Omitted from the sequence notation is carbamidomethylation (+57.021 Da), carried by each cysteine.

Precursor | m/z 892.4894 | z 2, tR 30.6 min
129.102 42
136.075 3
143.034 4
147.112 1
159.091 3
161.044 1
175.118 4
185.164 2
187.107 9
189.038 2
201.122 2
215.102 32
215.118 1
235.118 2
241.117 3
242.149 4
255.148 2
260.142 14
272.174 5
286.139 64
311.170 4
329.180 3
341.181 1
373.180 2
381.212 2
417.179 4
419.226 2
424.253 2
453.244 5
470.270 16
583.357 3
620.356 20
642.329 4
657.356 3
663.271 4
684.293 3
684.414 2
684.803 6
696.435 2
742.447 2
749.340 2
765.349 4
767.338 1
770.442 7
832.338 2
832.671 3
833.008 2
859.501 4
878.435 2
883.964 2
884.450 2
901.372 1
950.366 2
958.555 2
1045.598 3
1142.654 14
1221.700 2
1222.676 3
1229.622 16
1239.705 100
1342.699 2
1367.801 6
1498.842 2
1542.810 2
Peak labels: 175.118: y1, 1229.622: y11, 1342.699: y12, 1542.810: y14, 242.149: b2, 329.180: b3, 311.170: b3-18, 424.253: b4-18, 883.964: precursor-17^2+, 136.075: imm Y
Sequences that fit: {"LQSLLPSETGLGYLHR": "90%"}
PTMs: none | Chemical formula: C80H130N22O24 | Mass error: +0.8 ppm | Explained intensity: 9% | Protein match: histone acetyltransferase (PF3D7_0823300, Q8IB67) | Species: Plasmodium falciparum | Residues the ladder does not order: L1-Q2, P6-H15

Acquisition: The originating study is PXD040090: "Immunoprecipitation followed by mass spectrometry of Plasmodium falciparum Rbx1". Biological source: Plasmodium falciparum 3D7. Conditions of this sample: genotype: episomal PfRbx1-myc expression; treatment: Myc-Trap immunoprecipitation; extract: anti-Myc immunoprecipitate eluate. Proteins were digested with trypsin. Fragmentation: HCD; instrument: Q Exactive HF.